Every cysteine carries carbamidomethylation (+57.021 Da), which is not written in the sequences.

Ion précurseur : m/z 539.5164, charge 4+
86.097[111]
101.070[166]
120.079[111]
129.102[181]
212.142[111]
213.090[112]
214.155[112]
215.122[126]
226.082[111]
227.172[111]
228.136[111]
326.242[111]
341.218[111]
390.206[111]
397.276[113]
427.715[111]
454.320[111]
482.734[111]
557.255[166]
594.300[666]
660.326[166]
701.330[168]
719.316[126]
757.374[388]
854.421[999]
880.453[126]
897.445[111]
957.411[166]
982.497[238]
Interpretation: GTVSTESGVLNQQPYGFNTR
Match confidence: probable, 90%
Molecular formula: C92H143N27O33
Theoretical neutral mass: 2154.0342 Da
Error: +1.1 ppm
Share of listed intensity explained: 61%
Cleavages seen: 5 of 19
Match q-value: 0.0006
Neutral mass: 2154.036 Da
Peaks accounted for:
  854.421 y7
  594.300 y5
  757.374 y6
  101.070 Imm-Q
  557.255 b6-H2O
  660.326 y11-H2O^2+
  719.316 b8
  86.097 Imm-L/I
  120.079 Imm-F
  228.136 int LN
  390.206 y3
  427.715 y7^2+
  482.734 y8-H2O^2+

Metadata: Sampled organism(s): Escherichia coli. Experimental condition: extract: phosphopeptide enrichment. Protease for the digest: trypsin. Instrument = TripleTOF 5600.